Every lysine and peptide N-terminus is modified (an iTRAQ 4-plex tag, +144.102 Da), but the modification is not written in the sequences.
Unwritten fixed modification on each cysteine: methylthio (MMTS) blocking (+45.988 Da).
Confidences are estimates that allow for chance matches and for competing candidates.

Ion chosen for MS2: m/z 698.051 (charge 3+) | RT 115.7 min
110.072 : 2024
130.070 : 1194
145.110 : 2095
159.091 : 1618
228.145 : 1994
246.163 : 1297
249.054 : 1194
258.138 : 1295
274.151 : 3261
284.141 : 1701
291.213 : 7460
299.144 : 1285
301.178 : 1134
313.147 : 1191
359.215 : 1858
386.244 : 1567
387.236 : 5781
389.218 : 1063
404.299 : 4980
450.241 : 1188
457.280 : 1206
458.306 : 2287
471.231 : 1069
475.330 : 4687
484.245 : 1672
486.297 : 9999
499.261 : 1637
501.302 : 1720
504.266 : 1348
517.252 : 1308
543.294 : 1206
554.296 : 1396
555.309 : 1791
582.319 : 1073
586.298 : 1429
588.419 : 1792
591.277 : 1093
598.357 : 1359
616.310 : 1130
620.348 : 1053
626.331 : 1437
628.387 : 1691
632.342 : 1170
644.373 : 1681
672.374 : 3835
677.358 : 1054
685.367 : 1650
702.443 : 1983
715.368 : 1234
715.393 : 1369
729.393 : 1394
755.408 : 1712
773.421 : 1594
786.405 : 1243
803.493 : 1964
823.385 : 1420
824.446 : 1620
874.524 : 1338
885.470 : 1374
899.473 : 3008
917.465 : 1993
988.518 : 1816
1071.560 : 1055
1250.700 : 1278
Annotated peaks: 145.110 is whole tag, 159.091 is imm(W), 274.151 is b1, 291.213 is y1, 387.236 is b2, 404.299 is y2, 458.306 is a3, 475.330 is y3, 486.297 is b3, 588.419 is y4, 672.374 is b4, 755.408 is b5-H2O, 773.421 is b5, 803.493 is y6, 899.473 is b7-H2O, 917.465 is b7, 988.518 is b8, 1071.560 is b9-H2O
Best match: EIVWTSGATEATNLALK, firm
Modifications: only the fixed ones
Molecular formula: C88[13C]6H154N22[15N]2O29
Explained intensity: 49%
Bond coverage: 12 of 16
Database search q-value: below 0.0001
Neutral mass: 2091.131 Da

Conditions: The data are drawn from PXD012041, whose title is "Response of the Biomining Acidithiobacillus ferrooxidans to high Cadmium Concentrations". Source organism: Acidithiobacillus ferrooxidans ATCC 53993. Sample conditions: strain: ATCC 53993; material: cells; itraq mix: control (114), adapted to 100 mM CdSO4 (115), 60 min shock in 75 mM CdSO4 (116). Peptides were produced with trypsin as the protease. Measured on TripleTOF 5600.